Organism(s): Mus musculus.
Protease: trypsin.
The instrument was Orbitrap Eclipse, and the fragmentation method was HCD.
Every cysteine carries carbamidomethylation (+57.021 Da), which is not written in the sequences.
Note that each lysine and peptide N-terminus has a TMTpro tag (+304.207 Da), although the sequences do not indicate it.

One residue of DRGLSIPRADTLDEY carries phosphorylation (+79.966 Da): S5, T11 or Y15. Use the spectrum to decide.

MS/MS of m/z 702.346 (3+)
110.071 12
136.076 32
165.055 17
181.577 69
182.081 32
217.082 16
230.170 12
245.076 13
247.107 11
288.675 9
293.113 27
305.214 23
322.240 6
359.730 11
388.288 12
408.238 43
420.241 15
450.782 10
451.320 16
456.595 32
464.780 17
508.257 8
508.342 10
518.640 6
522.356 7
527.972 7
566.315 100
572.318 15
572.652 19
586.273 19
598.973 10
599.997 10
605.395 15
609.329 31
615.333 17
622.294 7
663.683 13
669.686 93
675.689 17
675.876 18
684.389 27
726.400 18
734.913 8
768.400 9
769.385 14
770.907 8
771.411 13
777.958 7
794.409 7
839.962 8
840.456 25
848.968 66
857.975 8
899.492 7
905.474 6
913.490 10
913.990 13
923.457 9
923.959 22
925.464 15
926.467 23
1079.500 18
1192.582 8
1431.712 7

Judged by y9+ at 1079.500 and y10+ at 1192.582, the fit is to S5 and not to T11. Evidence: y1+ at 182.081, y9+ at 1079.500 and y10+ at 1192.582. Fits S5. Does not fit Y15. The modification resides on S5; written in full, DRGLS[+79.9663]IPRADTLDEY.

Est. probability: 99%
Annotation: {"imm Y": 136.076, "y1+": 182.081, "b2++": 288.675, "y2-H2O+": 293.113, "whole tag": 305.214, "b5-H3PO4++": 408.238, "b1+": 420.241, "b6-H3PO4++": 464.780, "p-H3PO4+++": 669.686, "b10-H3PO4++": 684.389, "b11-H3PO4++": 734.913, "y14-H3PO4++": 794.409, "b13-H3PO4++": 848.968, "b14-H3PO4++": 913.490, "b14-H3PO4++ isotope": 913.990, "y9+": 1079.500, "y10+": 1192.582, "y13-H3PO4+": 1431.712}